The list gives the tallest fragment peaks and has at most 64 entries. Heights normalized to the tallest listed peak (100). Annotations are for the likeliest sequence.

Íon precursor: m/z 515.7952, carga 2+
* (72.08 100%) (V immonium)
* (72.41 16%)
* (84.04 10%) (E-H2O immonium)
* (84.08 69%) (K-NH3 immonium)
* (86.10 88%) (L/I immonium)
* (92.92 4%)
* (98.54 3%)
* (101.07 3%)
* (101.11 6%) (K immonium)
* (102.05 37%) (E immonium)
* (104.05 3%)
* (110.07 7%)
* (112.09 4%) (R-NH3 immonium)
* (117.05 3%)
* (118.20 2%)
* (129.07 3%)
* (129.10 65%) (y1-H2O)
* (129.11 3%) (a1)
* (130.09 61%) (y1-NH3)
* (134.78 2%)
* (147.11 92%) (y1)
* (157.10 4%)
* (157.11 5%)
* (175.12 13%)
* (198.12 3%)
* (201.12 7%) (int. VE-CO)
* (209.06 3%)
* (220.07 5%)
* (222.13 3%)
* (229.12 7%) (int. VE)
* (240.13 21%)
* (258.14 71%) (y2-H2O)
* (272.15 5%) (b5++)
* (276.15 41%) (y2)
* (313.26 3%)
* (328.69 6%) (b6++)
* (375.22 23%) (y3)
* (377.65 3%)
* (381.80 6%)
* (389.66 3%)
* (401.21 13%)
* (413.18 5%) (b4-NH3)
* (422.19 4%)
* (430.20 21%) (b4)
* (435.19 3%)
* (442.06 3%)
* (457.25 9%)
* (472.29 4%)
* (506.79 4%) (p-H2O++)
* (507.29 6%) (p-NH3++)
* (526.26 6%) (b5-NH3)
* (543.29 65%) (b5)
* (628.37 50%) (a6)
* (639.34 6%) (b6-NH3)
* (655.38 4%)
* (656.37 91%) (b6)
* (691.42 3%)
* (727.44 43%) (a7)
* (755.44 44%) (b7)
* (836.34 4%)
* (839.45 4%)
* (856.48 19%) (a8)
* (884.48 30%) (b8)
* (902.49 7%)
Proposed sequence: RGSELIVEK
Confidence: 0.99
Elemental formula: C44H79N13O15
Precursor mass error: -5.8 ppm
Explained intensity: 86%
Cleavages seen: 5 of 8
Taxon: Nitrospira moscoviensis
Neutral mass: 1029.576 Da

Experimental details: Sample: Nitrospira moscoviensis. Conditions of this sample: run type: fraction series; strain: M-1; genome: NZ_CP011801.1; material: cells; medium: NOB mineral salts medium with nitrite; setting: membrane bioreactor, steady state; extract: soluble protein fraction, high pH reversed-phase fractionated; fraction: high pH fraction 2. Digested with trypsin. Spectrometer: Q Exactive.